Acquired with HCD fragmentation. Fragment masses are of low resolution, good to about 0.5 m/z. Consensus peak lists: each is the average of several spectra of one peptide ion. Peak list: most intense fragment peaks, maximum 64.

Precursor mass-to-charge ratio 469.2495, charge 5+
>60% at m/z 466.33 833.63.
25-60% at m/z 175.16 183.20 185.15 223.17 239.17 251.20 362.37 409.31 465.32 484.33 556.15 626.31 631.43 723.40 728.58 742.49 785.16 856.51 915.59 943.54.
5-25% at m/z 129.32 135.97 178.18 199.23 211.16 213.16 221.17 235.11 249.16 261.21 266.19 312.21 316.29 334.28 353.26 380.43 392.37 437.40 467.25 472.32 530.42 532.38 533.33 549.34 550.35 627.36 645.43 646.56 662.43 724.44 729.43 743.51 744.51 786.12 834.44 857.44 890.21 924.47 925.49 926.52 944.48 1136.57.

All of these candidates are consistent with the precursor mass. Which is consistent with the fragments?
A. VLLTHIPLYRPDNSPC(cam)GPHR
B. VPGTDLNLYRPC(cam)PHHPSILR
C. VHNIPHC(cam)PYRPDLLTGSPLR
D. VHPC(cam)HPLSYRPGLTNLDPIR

A = VLLTHIPLYRPDNSPC(cam)GPHR.

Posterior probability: 0.99
Annotated peaks: 175.16 y(1), 312.21 y(2), 409.31 y(3), 466.33 y(4), 626.31 y(5), 723.40 y(6), 362.37 y(6)++, 924.47 y(8), 1136.57 y(10), 728.58 y(12)++, 785.16 y(13)++, 833.63 y(14)++, 556.15 y(14)+++, 890.21 y(15)++, 213.16 b(2), 185.15 a(2), 467.25 y(4) isotope, 627.36 y(5) isotope, 724.44 y(6) isotope